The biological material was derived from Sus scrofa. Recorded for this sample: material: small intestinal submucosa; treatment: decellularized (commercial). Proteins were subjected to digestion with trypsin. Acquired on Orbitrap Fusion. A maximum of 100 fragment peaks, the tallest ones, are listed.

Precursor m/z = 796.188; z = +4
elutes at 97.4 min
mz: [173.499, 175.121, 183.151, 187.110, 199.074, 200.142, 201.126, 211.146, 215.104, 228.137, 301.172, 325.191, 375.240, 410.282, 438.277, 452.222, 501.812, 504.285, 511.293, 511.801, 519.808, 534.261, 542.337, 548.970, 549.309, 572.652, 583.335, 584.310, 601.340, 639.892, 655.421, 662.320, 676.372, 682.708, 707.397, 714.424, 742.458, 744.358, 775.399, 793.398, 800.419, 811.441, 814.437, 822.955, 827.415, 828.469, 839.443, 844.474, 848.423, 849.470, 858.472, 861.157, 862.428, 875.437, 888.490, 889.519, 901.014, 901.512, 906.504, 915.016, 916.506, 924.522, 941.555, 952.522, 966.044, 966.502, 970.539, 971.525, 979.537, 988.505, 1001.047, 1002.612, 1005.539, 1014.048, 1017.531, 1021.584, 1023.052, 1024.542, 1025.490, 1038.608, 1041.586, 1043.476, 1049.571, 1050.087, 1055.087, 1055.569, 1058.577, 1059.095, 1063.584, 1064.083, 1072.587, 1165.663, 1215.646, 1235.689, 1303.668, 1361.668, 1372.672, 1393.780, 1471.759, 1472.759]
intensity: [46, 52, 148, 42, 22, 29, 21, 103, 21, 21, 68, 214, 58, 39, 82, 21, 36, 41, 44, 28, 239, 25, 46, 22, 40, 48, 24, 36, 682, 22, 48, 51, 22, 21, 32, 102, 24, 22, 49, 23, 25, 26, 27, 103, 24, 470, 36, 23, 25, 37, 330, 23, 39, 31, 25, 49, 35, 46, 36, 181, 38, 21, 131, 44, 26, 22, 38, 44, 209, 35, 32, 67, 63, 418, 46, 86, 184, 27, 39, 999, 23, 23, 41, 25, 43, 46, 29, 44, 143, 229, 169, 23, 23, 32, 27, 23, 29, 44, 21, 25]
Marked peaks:
- 175.121: y_1
- 375.240: y_3
- 504.285: y_4
- 601.340: y_5
- 301.172: y_5 2+
- 714.424: y_6
- 828.469: y_7
- 941.555: y_8
- 1038.608: y_9
- 519.808: y_9 2+
- 542.337: b_4
- 655.421: b_5
- 742.458: b_6
- 889.519: b_7
- 1002.612: b_8
- 501.812: b_8 2+
- 639.892: b_10 2+
- 1393.780: b_11
- 822.955: b_13 2+
- 548.970: b_13 3+
- 858.472: b_14 2+
- 572.652: b_14 3+
- 915.016: b_15 2+
- 979.537: b_16 2+
- 1023.052: b_17 2+
- 1072.587: b_18 2+
- 861.157: b_22 3+
- 584.310: y_5-NH3
- 811.441: y_7-NH3
- 924.522: y_8-NH3
- 1021.584: y_9-NH3
- 511.293: y_9-NH3 2+
- 814.437: b_13-NH3 2+
- 849.470: b_14-H2O 2+
- 906.504: b_15-NH3 2+
- 970.539: b_16-H2O 2+
- 1014.048: b_17-H2O 2+
- 1063.584: b_18-H2O 2+
- 1064.083: b_18-NH3 2+
- 183.151: internal PL-CO
- 187.110: internal SV
- 200.142: internal LN-CO
- 201.126: internal LS
- 211.146: internal PL
- 228.137: internal LN
- 325.191: internal PLN
- 438.277: internal PLNL
- 549.309: b_13 3+ iso1
Shortlist:
#1 K[+58.0055]LNKLSFLYLDHNALESVPLNLPESLR [leaning]
Precursor neutral mass: 3180.723 Da